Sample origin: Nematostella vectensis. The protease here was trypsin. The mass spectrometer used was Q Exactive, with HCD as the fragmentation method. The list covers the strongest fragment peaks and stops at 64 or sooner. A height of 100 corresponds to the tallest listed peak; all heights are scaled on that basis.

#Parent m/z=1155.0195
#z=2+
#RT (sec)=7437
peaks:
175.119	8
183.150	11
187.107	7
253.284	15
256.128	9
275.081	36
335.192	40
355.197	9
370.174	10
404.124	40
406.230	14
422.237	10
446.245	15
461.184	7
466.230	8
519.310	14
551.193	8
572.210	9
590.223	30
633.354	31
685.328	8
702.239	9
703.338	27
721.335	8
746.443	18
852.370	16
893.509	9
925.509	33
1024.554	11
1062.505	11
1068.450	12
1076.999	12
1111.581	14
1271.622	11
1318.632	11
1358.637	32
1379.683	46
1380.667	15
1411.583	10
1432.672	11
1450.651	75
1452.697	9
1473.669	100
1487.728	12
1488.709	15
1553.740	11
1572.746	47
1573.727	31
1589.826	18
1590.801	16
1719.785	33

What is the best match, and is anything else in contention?
SVC[Carbamidomethyl]NEFVDSC[Carbamidomethyl]SMFLNLASTK
How sure: confident, 99%

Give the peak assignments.
187.107: b2; 275.081: internal C[Carbamidomethyl]N; 335.192: y3; 404.124: internal C[Carbamidomethyl]NE; 406.230: y4; 461.184: b4; 519.310: y5; 551.193: internal C[Carbamidomethyl]NEF; 572.210: b5-H2O; 590.223: b5; 633.354: y6; 746.443: y7; 893.509: y8; 1024.554: y9; 1111.581: y10; 1271.622: y11; 1358.637: y12; 1473.669: y13; 1572.746: y14; 1719.785: y15

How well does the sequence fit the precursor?
The m/z calculates to 1155.0160, so the error is +3.1 ppm.

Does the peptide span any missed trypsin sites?
It has none.